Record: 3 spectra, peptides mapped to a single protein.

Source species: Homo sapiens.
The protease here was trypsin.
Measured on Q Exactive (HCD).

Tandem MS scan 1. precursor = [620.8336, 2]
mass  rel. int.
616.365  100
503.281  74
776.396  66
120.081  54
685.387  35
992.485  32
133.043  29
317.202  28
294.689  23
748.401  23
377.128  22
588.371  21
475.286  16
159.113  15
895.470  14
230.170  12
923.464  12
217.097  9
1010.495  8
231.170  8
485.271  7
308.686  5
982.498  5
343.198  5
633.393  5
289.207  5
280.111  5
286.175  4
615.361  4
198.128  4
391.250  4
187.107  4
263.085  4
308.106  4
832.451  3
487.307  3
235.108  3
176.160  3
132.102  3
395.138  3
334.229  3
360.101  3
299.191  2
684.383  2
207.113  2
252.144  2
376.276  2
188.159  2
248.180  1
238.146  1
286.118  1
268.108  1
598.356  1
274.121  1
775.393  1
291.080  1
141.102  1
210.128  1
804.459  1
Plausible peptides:
  (+229.16)-SWLC(+57.02)FSVL, probability 99%
Explained peaks: 132.102 y1, 231.170 y2, 317.202 b1, 503.281 b2, 616.365 b3, 776.396 b4, 923.464 b5, 1010.495 b6, 485.271 b2-H2O, 598.356 b3-H2O, 992.485 b6-H2O, 289.207 a1, 475.286 a2, 588.371 a3, 748.401 a4, 895.470 a5, 982.498 a6, 159.113 int. SV-CO, 187.107 int. SV, 207.113 int. FS-CO, 217.097 int. FS-H2O, 235.108 int. FS, 274.121 int. LC(+57.02), 280.111 int. C(+57.02)F-CO, 308.106 int. C(+57.02)F, 377.128 int. C(+57.02)FS-H2O, 395.138 int. C(+57.02)FS, 120.081 immonium F, 133.043 immonium C(cam), 230.170 cleaved tag

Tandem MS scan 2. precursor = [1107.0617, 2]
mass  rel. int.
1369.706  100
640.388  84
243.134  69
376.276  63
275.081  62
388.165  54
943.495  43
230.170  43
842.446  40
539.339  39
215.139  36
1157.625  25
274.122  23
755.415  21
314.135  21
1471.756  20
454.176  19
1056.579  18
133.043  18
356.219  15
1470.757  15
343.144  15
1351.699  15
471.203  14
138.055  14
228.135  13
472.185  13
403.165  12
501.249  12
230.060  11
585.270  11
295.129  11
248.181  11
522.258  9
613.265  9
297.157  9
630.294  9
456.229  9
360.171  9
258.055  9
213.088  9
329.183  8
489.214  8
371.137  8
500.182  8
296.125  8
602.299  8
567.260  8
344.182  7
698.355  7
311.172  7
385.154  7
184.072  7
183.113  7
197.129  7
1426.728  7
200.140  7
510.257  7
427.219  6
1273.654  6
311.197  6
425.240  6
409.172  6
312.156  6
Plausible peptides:
  LEIC(+57.02)NLTPDTLTSDTYK(+229.16), probability 99%
Explained peaks: 376.276 y1, 539.339 y2, 640.388 y3, 755.415 y4, 842.446 y5, 943.495 y6, 1056.579 y7, 1157.625 y8, 1369.706 y10, 1470.757 y11, 243.134 b2, 356.219 b3, 630.294 b5, 1351.699 y10-H2O, 613.265 b5-NH3, 215.139 a2, 602.299 a5, 200.140 int. NL-CO, 213.088 int. PD, 228.135 int. NL, 274.122 int. IC(+57.02), 275.081 int. C(+57.02)N, 296.125 int. TPD-H2O, 311.172 int. NLT-H2O, 314.135 int. TPD, 329.183 int. NLT, 385.154 int. EIC(+57.02)-H2O, 388.165 int. IC(+57.02)N, 403.165 int. EIC(+57.02), 427.219 int. LTPD, 489.214 int. C(+57.02)NLT, 501.249 int. IC(+57.02)NL, 133.043 immonium C(cam), 230.170 cleaved tag, 1471.756 y11 13C

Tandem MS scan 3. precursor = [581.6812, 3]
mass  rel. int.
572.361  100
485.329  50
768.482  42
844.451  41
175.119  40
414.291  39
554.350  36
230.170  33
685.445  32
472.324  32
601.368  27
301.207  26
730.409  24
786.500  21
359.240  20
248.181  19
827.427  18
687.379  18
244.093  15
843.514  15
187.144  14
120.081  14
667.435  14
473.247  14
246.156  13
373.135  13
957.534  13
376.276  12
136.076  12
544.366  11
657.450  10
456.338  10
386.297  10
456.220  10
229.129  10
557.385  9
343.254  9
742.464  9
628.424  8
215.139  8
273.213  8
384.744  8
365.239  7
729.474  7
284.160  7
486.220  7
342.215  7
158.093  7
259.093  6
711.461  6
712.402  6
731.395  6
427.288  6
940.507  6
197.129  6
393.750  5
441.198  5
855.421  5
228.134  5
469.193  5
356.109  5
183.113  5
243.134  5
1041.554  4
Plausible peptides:
  (+229.16)-AIASLTLNEEILAR, probability 99%
Explained peaks: 175.119 y1, 246.156 y2, 359.240 y3, 472.324 y4, 601.368 y5, 730.409 y6, 844.451 y7, 957.534 y8, 301.207 b1, 414.291 b2, 485.329 b3, 572.361 b4, 685.445 b5, 158.093 y1-NH3, 229.129 y2-NH3, 342.215 y3-NH3, 712.402 y6-H2O, 827.427 y7-NH3, 940.507 y8-NH3, 1041.554 y9-NH3, 554.350 b4-H2O, 667.435 b5-H2O, 768.482 b6-H2O, 273.213 a1, 386.297 a2, 544.366 a4, 657.450 a5, 187.144 int. LT-CO, 197.129 int. LT-H2O, 215.139 int. LT, 228.134 int. LN, 243.134 int. EI, 244.093 int. NE, 259.093 int. EE, 373.135 int. NEE, 486.220 int. LNEE, 230.170 cleaved tag

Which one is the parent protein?
Calpain-2 catalytic subunit (CAPN2, P17655).

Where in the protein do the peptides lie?
AIASLTLNEEILAR (110-123), LEICNLTPDTLTSDTYK (338-354), SWLCFSVL (693-700).

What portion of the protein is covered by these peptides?
Of 700 residues, they cover 39 (6%).